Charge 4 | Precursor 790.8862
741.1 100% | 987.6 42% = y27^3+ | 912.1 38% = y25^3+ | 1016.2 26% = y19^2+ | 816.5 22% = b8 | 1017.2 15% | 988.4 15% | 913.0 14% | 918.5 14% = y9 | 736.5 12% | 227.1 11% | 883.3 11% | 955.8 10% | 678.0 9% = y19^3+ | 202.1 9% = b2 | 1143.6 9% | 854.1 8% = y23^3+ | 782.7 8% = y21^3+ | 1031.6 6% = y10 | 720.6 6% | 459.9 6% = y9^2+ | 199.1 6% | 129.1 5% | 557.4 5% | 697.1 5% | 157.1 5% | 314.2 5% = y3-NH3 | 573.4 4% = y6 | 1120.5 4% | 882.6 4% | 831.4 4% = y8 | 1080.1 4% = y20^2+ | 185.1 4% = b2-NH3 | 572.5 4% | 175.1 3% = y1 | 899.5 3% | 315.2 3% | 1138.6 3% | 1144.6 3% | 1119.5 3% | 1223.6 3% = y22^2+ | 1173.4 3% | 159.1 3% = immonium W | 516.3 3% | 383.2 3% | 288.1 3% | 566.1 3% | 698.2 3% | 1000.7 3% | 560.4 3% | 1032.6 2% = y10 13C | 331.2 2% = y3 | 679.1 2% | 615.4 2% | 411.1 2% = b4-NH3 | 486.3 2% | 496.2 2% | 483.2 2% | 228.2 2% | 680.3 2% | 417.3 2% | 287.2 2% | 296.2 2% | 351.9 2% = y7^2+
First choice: SNPESSLTWKPQEQGVTEMISEEGGKGVR - 99%
Modifications: none
Elemental formula: C133H214N38O49S
Monoisotopic mass: 3159.5143 Da
Cleavages seen: 14 of 28
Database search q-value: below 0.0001
Source protein: Sentrin-specific protease 2 (Senp2, Q91ZX6)
Measured neutral mass: 3159.516 Da
Order not fixed by the main ion series: S1-N2, P3-E4, P11-M19, G24-K26, G27-V28

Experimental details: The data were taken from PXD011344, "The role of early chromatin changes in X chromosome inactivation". Material from Mus musculus was analysed. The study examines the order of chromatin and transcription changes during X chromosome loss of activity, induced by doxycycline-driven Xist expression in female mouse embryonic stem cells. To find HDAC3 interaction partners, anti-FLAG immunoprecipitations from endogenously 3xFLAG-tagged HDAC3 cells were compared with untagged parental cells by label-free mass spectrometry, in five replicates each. Sample details: strain: TX1072 female embryonic stem cell line or derived clone; material: embryonic stem cell nuclear extract; extract: anti-FLAG immunoprecipitation, on-bead digest. Proteins were subjected to digestion with trypsin. Peptides were fragmented with HCD and the spectra were recorded on Orbitrap Fusion. Fragment masses are of low resolution, good to about 0.5 m/z.